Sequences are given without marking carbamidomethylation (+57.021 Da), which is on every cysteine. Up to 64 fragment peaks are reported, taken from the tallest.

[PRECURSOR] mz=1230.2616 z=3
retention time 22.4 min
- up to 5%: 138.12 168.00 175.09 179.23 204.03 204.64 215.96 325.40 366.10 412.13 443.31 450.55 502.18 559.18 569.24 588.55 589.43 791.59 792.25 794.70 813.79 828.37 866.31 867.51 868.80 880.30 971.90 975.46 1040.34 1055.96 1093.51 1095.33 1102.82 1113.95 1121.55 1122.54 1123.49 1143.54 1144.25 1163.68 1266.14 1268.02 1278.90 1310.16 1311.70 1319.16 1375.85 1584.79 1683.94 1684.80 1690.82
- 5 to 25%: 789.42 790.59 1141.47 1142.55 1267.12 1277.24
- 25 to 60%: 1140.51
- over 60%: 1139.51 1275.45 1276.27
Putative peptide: EMMETLIAYGANVNCAVSSTGNTPLKLAVCTASSK
Match confidence: low
Neutral mass: 3687.763 Da
Ions assigned:
- y11 2+, 589.43
- y23 3+, 789.42
- b10, 1139.51
- b10 M+1, 1140.51
- y25-NH3 2+ or y25-H2O 2+, 1267.12
- y25 2+, 1275.45

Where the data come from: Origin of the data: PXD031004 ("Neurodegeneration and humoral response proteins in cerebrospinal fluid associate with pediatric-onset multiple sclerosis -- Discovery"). This sample is of Homo sapiens origin. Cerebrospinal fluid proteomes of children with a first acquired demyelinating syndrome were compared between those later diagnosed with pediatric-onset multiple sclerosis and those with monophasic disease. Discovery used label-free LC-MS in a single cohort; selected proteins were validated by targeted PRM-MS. Sample details: material: cerebrospinal fluid; time: first demyelinating attack. The peptides come from proteins digested with trypsin. MS used: Orbitrap Fusion. MS2 resolution: low (0.5 m/z tolerance).